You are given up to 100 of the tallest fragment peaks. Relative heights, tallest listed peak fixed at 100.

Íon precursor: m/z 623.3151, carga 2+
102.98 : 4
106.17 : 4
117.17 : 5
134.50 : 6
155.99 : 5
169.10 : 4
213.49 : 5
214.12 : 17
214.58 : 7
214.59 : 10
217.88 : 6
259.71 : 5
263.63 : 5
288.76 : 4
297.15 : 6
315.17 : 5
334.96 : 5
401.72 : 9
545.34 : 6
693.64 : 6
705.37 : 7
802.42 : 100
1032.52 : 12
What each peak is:
ion	m/z
y4	545.34
y5	705.37
y6	802.42
y6 2+	401.72
y8	1032.52
b2	214.12
b3	315.17
b3-H2O	297.15
Ranking:
1. VNTEPC[Carbamidomethyl]VK[Acetyl]TR - 0.99
PTMs: carbamidomethylation on C6 and acetylation on K8
Molecular formula: C51H88N16O18S
Calculated mass: 1244.6183 Da
Precursor mass error: -2.1 ppm
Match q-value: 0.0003
Source protein: Titin (Ttn, A2ASS6)
Position in protein: 30092-30101
Protein's organism: Mus musculus

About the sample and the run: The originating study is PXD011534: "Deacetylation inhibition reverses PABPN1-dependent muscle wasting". The sample comes from Mus musculus. Sample details: genotype: PABPN1 knockdown (shRNA); extract: acetyl-lysine peptide enrichment. Digestion was done with trypsin. The measurements were made on Q Exactive.